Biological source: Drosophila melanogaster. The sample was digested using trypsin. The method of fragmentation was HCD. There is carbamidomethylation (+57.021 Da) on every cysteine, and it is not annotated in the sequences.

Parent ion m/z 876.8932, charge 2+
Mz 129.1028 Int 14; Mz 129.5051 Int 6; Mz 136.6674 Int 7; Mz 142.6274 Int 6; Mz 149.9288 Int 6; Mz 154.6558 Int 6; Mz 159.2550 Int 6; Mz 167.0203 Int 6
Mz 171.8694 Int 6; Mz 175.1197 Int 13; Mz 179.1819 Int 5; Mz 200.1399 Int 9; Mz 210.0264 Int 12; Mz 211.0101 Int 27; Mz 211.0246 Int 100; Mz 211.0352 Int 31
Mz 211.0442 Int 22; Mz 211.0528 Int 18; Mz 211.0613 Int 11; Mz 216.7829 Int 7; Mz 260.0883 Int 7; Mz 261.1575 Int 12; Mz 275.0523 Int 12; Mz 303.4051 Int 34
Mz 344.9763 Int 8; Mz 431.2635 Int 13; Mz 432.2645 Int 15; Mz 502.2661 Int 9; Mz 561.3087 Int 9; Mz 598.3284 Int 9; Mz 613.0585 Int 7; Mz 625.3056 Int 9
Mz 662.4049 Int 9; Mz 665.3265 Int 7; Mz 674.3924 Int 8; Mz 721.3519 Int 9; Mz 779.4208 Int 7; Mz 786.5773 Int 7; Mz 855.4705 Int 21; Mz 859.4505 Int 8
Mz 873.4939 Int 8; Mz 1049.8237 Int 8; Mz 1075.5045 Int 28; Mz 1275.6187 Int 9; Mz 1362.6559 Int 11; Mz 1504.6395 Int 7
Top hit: DSGMSSLGGSKDETPER
Confidence in the match: fairly confident, 90%
Modified residues: none
Formula: C68H113N21O31S
Theoretical neutral mass: 1751.7632 Da
Measured neutral mass: 1751.772 Da
Stretches of unproven order: D1-G3, S6-L7, G8-E13, T14-E16
Assigned peaks: 175.1197 (y1) | 502.2661 (y4) | 1075.5045 (y10) | 1275.6187 (y12) | 1362.6559 (y13) | 260.0883 (b3)